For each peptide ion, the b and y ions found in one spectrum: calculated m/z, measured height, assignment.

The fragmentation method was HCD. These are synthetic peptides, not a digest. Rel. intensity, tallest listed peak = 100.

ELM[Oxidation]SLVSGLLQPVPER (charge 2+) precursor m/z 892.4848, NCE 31
175.119	21	y1+
390.169	12	b3+
401.214	54	y3+
477.201	9	b4+
597.336	59	y5+
725.394	21	y6+
838.478	23	y7+
946.491	10	b9+
1008.584	41	y9+
1095.616	100	y10+
1194.684	78	y11+
1307.768	7	y12+
1394.800	18	y13+

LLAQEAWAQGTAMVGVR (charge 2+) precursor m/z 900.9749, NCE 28
175.119	20	y1+
227.175	13	b2+
331.209	33	y3+
555.314	12	b5+
561.318	9	y5+
626.351	27	b6+
632.355	11	y6+
733.403	7	y7+
790.424	58	y8+
812.430	21	b7+
883.467	12	b8+
918.483	75	y9+
989.520	100	y10+
1175.599	88	y11+
1246.636	41	y12+
1375.679	33	y13+

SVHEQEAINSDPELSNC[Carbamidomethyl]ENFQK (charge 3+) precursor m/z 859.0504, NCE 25
147.113	11	y1+
275.171	8	y2+
324.167	4	b3+
355.659	1	b6++
391.177	6	b7++
422.240	10	y3+
447.719	4	b8++
453.209	5	b4+
470.203	2	y7++
504.741	7	b9++
513.719	3	y8++
536.283	10	y4+
548.257	6	b10++
570.261	6	y9++
581.268	6	b5+
605.770	10	b11++
654.297	6	b12++
665.325	9	y5+
683.309	100	y11++
710.310	21	b6+
718.818	11	b13++
740.822	4	y12++
775.360	7	b14++
781.348	37	b7+
818.876	5	b15++
825.356	14	y6+
841.360	4	y14++
875.898	1	b16++
894.432	41	b8+
939.399	21	y7+
955.913	1	b17++
1008.474	10	b9+
1026.431	52	y8+
1095.506	6	b10+
1139.515	17	y9+
1150.990	3	b20++
1210.533	56	b11+
1215.019	1	b21++
1268.558	6	y10+
1365.610	30	y11+
1436.629	7	b13+
1480.637	2	y12+
1549.713	3	b14+
1567.669	1	y13+
1681.712	1	y14+

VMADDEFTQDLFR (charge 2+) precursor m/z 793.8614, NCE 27
175.119	13	y1+
231.116	56	b2+
302.153	9	b3+
322.187	14	y2+
417.180	6	b4+
435.271	11	y3+
532.207	6	b5+
550.298	12	y4+
661.250	6	b6+
678.357	20	y5+
678.807	5	y11++
744.327	8	y12++
779.405	50	y6+
926.473	50	y7+
1055.516	26	y8+
1170.543	29	y9+
1285.570	44	y10+
1356.607	100	y11+
1487.647	6	y12+

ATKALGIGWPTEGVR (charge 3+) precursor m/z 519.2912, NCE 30
173.092	1	b2+
175.119	3	y1+
274.187	1	y2+
301.187	1	b3+
329.680	44	y6++
331.209	8	y3+
372.224	2	b4+
422.719	1	y7++
449.761	1	b9++
460.251	10	y4+
485.308	3	b5+
542.330	5	b6+
561.299	21	y5+
613.332	1	b12++
655.414	5	b7+
658.352	100	y6+
692.391	1	y13++
712.435	18	b8+
844.431	2	y7+
898.515	5	b9+
901.453	4	y8+

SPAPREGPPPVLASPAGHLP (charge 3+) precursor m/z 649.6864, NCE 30
116.071	10	y1+
185.092	22	b2+
229.155	10	y2+
256.129	17	b3+
296.166	16	y6++
339.682	5	y7++
348.177	3	b7++
353.182	8	b4+
366.214	6	y3+
375.201	3	y8++
396.704	58	b8++
423.235	7	y4+
431.743	4	y9++
445.230	100	b9++
493.756	69	b10++
529.803	16	y11++
543.291	69	b11++
578.330	5	y12++
591.325	42	y6+
599.833	30	b12++
635.351	22	b13++
638.326	3	b6+
678.357	31	y7+
695.347	23	b7+
749.394	23	y8+
792.400	19	b8+
846.465	8	y17++
859.952	3	b18++
862.478	18	y9+
889.453	7	b9+
961.547	6	y10+
1058.599	16	y11+
1085.574	48	b11+
1198.658	5	b12+
1356.727	4	b14+

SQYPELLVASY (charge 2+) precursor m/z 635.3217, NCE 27
182.081	90	y1+
216.098	56	b2+
269.113	100	y2+
340.150	20	y3+
379.161	16	b3+
439.219	9	y4+
605.257	3	b5+
665.387	3	y6+
718.341	26	b6+
831.425	49	b7+
891.482	11	y8+
930.493	29	b8+
1001.530	13	b9+
1054.546	9	y9+

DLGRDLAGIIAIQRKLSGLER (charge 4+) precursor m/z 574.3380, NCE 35
175.119	7	y1+
229.118	3	b2+
279.138	1	b5++
281.153	1	y5++
304.162	1	y2+
335.680	2	b6++
337.695	1	y6++
362.884	1	y9+++
371.198	2	b7++
399.709	7	b8++
400.579	4	y10+++
401.743	1	y7++
417.246	1	y3+
424.258	9	y11+++
456.251	4	b9++
461.953	23	y12+++
474.267	2	y4+
479.793	2	y8++
499.647	2	y13+++
512.793	1	b10++
518.654	4	y14+++
542.333	1	y15+++
543.823	13	y9++
548.311	1	b11++
557.268	3	b5+
561.299	6	y5+
578.684	1	b16+++
600.365	35	y10++
607.695	1	b17+++
618.370	1	y17+++
635.883	100	y11++
670.352	5	b6+
674.383	2	y6+
689.411	15	y19+++
692.425	64	y12++
727.106	1	y20+++
741.389	5	b7+
748.967	3	y13++
777.478	12	y14++
798.410	29	b8+
802.478	1	y7+
810.981	1	b15++
812.996	2	y15++
867.523	1	b16++
911.495	17	b9+
1024.579	1	b10+
1095.616	1	b11+

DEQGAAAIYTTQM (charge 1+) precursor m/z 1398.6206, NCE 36
245.077	16	b2+
278.117	13	y2+
373.135	18	b3+
379.165	10	y3+
430.157	15	b4+
480.212	5	y4+
501.194	30	b5+
572.231	44	b6+
643.268	100	b7+
643.276	100	y5+
756.352	27	b8+
756.360	27	y6+
919.416	7	b9+

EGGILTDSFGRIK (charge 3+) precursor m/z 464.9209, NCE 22
147.113	1	y1+
187.071	1	b2+
244.093	1	b3+
354.214	4	y6++
411.727	5	y7++
462.251	47	y8++
473.319	1	y4+
518.793	100	y9++
575.335	2	y10++
603.846	6	y11++
620.388	1	y5+
632.356	3	y12++
707.420	2	y6+
822.447	2	y7+
923.495	1	y8+

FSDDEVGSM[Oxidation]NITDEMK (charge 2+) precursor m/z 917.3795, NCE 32
147.113	12	y1+
235.108	20	b2+
278.153	10	y2+
350.135	11	b3+
407.196	8	y3+
465.162	24	b4+
522.223	12	y4+
594.204	23	b5+
623.271	27	y5+
736.355	8	y6+
850.398	9	y7+
997.433	11	y8+
1084.465	15	y9+
1141.486	100	y10+
1240.555	26	y11+
1599.651	7	y14+

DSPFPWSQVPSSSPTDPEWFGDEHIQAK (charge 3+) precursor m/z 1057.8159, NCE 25
147.113	1	y1+
218.150	2	y2+
300.119	13	b3+
346.208	9	y3+
447.187	16	b4+
522.759	2	y9++
544.240	2	b5+
596.352	2	y5+
615.799	9	y10++
725.394	6	y6+
728.846	34	y12++
730.320	5	b6+
786.360	3	y13++
817.352	3	b7+
840.421	2	y7+
885.410	21	y15++
897.442	20	y8+
928.926	6	y16++
945.410	7	b8+
972.442	2	y17++
1044.479	48	b9+
1064.484	100	y19++
1114.019	13	y20++
1178.048	6	y21++
1221.564	15	y22++
1230.590	5	y10+
1314.604	6	y23++
1315.595	7	b12+
1363.130	33	y24++
1456.686	29	y12+
1715.755	2	b16+
1769.813	3	y15+

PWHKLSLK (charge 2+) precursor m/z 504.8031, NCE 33
147.113	39	y1+
260.197	10	y2+
284.139	58	b2+
347.229	11	y3+
363.237	21	y6++
421.198	14	b3+
431.750	10	b7++
456.277	53	y7++
460.313	22	y4+
549.293	10	b4+
588.408	30	y5+
662.377	9	b5+
725.467	100	y6+
749.409	8	b6+
862.493	10	b7+
911.546	27	y7+

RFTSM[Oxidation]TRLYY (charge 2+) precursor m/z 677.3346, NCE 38
182.081	32	y1+
304.177	13	b2+
345.145	40	y2+
405.224	18	b3+
448.724	19	b7++
475.226	2	y7++
492.257	23	b4+
586.798	6	b9++
614.330	100	y4+
639.292	18	b5+
715.377	24	y5+
740.340	6	b6+
949.445	3	y7+
1050.492	4	y8+
1197.561	3	y9+